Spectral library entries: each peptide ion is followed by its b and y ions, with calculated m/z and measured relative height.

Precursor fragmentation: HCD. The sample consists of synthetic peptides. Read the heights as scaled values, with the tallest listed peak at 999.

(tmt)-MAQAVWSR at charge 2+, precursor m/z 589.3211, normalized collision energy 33
175.1190=799 (y1),
262.1510=120 (y2),
361.2107=480 (b1),
432.2478=200 (b2),
448.2303=140 (y3),
547.2987=80 (y4),
560.3064=330 (b3),
618.3358=140 (y5),
631.3435=769 (b4),
730.4119=999 (b5),
746.3944=140 (y6),
817.4315=460 (y7),
916.4912=210 (b6),
1003.5233=160 (b7)

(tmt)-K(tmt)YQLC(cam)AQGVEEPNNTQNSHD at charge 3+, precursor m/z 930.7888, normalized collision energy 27
271.1037=176 (y2),
358.1357=176 (y3),
439.7787=118 (b3++),
472.1786=118 (y4),
496.3207=118 (b4++),
513.7154=118 (y9++),
576.3360=235 (b5++),
587.4281=59 (b1),
611.8546=176 (b6++),
675.8839=588 (b7++),
701.2849=118 (y6),
704.3946=646 (b8++),
753.9288=646 (b9++),
818.4501=529 (b10++),
882.9714=999 (b11++),
988.5192=59 (b13++),
1026.4236=529 (y9),
1045.5406=118 (b14++),
1096.0646=59 (b15++),
1155.4661=118 (y10),
1160.0939=118 (b16++),
1217.1152=59 (b17++),
1222.7018=59 (b6),
1284.5087=118 (y11),
1440.5986=59 (y13)

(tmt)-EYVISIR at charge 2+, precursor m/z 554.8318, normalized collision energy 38
175.1190=999 (y1),
288.2030=80 (y2),
359.2128=320 (b1),
375.2350=70 (y3),
488.3191=70 (y4),
522.2761=340 (b2),
587.3875=70 (y5),
621.3445=569 (b3),
734.4286=260 (b4),
750.4509=190 (y6),
821.4606=250 (b5)

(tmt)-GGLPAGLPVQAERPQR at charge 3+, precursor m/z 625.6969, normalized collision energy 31
175.1190=80 (y1),
278.6693=150 (y4++),
344.2131=10 (b2),
400.2303=50 (y3),
457.2972=80 (b3),
540.7991=90 (y9++),
597.3411=10 (y10++),
625.3871=999 (b5),
682.4086=150 (b6),
709.8968=110 (y13++),
738.4302=60 (b13++),
794.9495=20 (y15++),
795.4926=170 (b7),
850.9859=90 (b15++),
991.6138=10 (b9),
1080.5908=30 (y9),
1319.7521=30 (b12)

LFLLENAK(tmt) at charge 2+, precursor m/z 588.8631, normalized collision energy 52
261.1598=999 (b2),
374.2438=40 (b3),
376.2757=539 (y1),
447.3128=400 (y2),
561.3558=280 (y3),
690.3984=170 (y4),
803.4824=50 (y5)

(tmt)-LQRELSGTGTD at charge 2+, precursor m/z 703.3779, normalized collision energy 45
134.0448=338 (y1),
235.0925=692 (y2),
292.1139=77 (y3),
343.2543=999 (b1),
393.1616=15 (y4),
435.2740=108 (b5++),
450.1831=31 (y5),
471.3128=815 (b2),
478.7899=138 (b6++),
507.3007=154 (b7++),
557.8245=123 (b8++),
627.4139=108 (b3),
756.4565=123 (b4),
869.5406=31 (b5),
935.4429=61 (y9),
956.5726=31 (b6),
1013.5941=46 (b7),
1063.5015=46 (y10)

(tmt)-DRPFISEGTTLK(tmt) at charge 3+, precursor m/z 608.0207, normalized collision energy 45
251.1528=100 (b2++),
345.1971=519 (b1),
373.2133=120 (b4++),
376.2757=999 (y1),
429.7554=30 (b5++),
473.2714=50 (b6++),
489.3598=490 (y2),
501.2982=140 (b2),
537.7927=120 (b7++),
566.3034=110 (b8++),
590.4075=290 (y3),
616.8273=70 (b9++),
667.3511=50 (b10++),
691.4551=60 (y4),
745.4194=60 (b4),
748.4766=150 (y5),
858.5035=30 (b5),
877.5192=40 (y6),
964.5513=80 (y7),
1074.5781=60 (b7),
1131.5996=30 (b8)

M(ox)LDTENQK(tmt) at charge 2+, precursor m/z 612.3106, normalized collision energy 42
261.1267=519 (b2),
376.1537=250 (b3),
376.2757=999 (y1),
504.3343=769 (y2),
618.3773=969 (y3),
747.4199=460 (y4),
848.4675=420 (y5),
963.4944=420 (y6)

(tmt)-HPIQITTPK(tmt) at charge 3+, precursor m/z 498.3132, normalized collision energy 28
237.1679=240 (y2++),
287.6917=50 (y3++),
289.1866=60 (b3++),
353.2159=949 (b4++),
367.2291=230 (b1),
376.2757=150 (y1),
409.7579=230 (b5++),
460.2818=60 (b6++),
464.2819=20 (b2),
473.3285=999 (y2),
510.8056=40 (b7++),
574.3762=220 (y3),
577.3660=290 (b3),
675.4238=290 (y4),
705.4245=180 (b4),
788.5079=80 (y5),
818.5086=60 (b5),
916.5665=30 (y6),
919.5563=10 (b6)

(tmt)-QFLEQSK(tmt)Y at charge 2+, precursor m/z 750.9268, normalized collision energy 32
358.2288=999 (b1),
505.2972=669 (b2),
539.3391=240 (y2),
618.3813=500 (b3),
626.3711=430 (y3),
660.3898=559 (b7++),
747.4238=679 (b4),
754.4297=609 (y4),
875.4824=430 (b5),
883.4723=559 (y5),
962.5145=250 (b6),
996.5563=490 (y6),
1143.6248=739 (y7)